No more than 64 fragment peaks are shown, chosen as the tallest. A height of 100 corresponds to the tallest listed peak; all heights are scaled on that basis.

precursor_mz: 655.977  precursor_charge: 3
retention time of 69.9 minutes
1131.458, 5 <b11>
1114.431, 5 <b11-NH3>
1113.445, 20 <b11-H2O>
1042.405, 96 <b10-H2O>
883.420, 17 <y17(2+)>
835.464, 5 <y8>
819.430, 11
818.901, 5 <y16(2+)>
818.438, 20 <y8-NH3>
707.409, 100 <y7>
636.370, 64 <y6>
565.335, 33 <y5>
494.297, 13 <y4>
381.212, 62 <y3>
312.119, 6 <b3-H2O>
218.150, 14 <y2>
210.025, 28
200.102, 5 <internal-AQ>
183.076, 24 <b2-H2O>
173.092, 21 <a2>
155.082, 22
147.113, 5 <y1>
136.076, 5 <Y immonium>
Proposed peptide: EAEETRGDGDAQAAAIYAK, secure, 99%
Modified residues: none; Calculated mass: 1964.9076 Da; Cleavages seen: 10 of 18; Source protein: Protein HflC (hflC, Q88DD6); Protein positions: 225-243; Taxon: Pseudomonas putida; Residues the ladder does not order: E1-A2, E4-A11

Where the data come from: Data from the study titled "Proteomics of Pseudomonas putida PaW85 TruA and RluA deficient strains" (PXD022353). The sample analysed here came from Pseudomonas putida KT2440. Experimental condition: strain: PaW85 (KT2440 isogenic); material: whole cells; genotype: rluA deletion; medium: M9 glucose + casamino acids; time: mid-log phase. Digest: trypsin. MS used: LTQ Orbitrap XL.